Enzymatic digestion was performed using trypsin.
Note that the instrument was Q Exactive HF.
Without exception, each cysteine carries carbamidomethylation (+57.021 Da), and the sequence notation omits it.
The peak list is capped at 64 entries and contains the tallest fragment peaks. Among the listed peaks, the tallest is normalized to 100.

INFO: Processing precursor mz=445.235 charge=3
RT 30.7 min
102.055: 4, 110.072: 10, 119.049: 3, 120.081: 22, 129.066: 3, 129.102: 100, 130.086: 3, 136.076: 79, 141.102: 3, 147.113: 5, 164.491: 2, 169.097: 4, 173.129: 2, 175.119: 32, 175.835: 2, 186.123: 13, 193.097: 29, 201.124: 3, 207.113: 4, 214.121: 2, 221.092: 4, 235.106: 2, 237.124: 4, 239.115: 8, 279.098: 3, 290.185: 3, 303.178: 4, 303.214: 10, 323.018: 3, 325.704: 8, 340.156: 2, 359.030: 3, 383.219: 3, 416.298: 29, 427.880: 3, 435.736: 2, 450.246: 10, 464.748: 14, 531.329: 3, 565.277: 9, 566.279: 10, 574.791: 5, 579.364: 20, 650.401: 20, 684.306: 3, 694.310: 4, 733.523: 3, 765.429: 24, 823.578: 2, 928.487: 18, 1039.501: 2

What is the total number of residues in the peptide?
11 residues.

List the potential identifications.
* GKGYYDAYLKR: 99%

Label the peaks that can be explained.
175.119 (y(1)+) | 303.214 (y(2)+) | 416.298 (y(3)+) | 579.364 (y(4)+) | 290.185 (y(4)++) | 650.401 (y(5)+) | 325.704 (y(5)++) | 765.429 (y(6)+) | 383.219 (y(6)++) | 928.487 (y(7)+) | 464.748 (y(7)++) | 574.791 (y(9)++) | 186.123 (b(2)+) | 684.306 (b(6)+) | 566.279 (y(9)-NH3++) | 169.097 (b(2)-NH3+) | 193.097 (internal GY-CO) | 221.092 (internal GY) | 279.098 (internal YD) | 136.076 (imm(Y))

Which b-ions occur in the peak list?
b2 and b6.

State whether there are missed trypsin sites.
The enzyme failed to cut after K2 and K10, giving a count of 2.

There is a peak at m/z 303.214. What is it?
m/z 303.214 is assigned as y(2)+, that is, the last 2 residues (KR), charge 1+.